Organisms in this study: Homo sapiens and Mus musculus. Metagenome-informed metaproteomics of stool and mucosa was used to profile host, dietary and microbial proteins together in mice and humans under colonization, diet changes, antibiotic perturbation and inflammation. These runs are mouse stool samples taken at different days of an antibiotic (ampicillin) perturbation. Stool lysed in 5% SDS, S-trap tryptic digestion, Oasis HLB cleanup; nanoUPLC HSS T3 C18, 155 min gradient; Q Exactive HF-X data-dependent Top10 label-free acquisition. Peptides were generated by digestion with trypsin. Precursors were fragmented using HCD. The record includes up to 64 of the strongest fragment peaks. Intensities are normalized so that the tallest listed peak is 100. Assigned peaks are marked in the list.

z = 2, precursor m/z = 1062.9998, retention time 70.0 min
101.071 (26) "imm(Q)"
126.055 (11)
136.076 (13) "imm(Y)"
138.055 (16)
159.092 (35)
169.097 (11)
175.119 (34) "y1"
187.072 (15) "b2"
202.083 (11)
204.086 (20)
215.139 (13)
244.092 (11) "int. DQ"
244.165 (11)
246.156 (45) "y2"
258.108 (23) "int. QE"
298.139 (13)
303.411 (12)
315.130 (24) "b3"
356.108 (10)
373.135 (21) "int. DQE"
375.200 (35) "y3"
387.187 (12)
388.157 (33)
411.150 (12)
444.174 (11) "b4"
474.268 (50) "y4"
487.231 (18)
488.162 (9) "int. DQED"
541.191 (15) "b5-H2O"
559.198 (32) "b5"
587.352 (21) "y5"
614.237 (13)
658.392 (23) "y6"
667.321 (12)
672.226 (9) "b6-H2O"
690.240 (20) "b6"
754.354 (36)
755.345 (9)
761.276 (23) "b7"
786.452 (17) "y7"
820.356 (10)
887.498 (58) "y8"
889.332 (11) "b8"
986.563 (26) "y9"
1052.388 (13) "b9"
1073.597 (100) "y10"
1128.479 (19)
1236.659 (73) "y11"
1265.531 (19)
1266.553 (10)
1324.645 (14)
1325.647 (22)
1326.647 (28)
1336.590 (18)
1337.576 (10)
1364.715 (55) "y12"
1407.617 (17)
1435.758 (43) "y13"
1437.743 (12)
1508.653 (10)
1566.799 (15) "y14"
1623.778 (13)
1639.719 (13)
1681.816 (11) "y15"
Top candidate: ADQEDMAQYSVTQAIVEAR, probability 0.99
Mods: none; Chemical formula: C88H141N25O34S; Calculated monoisotopic mass: 2123.9793 Da; Precursor mass error: +2.7 ppm; Bonds covered: 17 of 18; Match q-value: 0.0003; Protein match: Cadherin-related family member 5 (Cdhr5, Q8VHF2); Protein positions: 330-348; Taxon: Mus musculus; Neutral mass: 2123.985 Da; Order not fixed by the main ion series: A1-D2